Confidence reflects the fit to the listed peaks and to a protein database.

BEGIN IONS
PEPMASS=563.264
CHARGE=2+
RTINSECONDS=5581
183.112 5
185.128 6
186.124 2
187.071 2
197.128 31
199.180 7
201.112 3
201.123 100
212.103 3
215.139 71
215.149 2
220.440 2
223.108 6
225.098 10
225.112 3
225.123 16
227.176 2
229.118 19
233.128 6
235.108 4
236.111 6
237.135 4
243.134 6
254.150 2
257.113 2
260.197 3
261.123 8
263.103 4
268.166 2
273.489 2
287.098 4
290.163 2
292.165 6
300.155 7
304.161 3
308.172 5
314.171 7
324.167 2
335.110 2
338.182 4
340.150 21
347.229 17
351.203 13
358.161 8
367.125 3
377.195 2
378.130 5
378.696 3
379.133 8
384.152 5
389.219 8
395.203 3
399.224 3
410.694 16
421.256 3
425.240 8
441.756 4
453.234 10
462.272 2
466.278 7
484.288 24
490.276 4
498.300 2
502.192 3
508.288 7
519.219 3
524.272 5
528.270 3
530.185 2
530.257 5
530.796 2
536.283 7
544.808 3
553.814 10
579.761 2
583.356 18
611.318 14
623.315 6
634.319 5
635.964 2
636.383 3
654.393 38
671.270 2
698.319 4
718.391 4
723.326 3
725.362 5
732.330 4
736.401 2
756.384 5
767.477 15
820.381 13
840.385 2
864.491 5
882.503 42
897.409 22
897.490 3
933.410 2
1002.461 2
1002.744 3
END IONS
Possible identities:
1) DIGDNPYKGF (prob. 99%)
Molecular formula: C51H72N12O17; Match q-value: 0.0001; Protein's organism: Chlorobaculum tepidum; Order not fixed by the main ion series: D1-I2, P6-Y7, G9-F10
Annotated peaks: 223.108 (y2), 351.203 (y3), 611.318 (y5), 725.362 (y6), 840.385 (y7), 897.409 (y8), 229.118 (b2), 201.123 (a2), 287.098 (int. GDN), 384.152 (int. GDNP), 389.219 (int. PYK)

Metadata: Sample: Chlorobaculum tepidum TLS. Conditions of this sample: material: whole cell lysate; time: 40 hours post incubation. Proteolysis was carried out with trypsin. Which fragmentation method? HCD.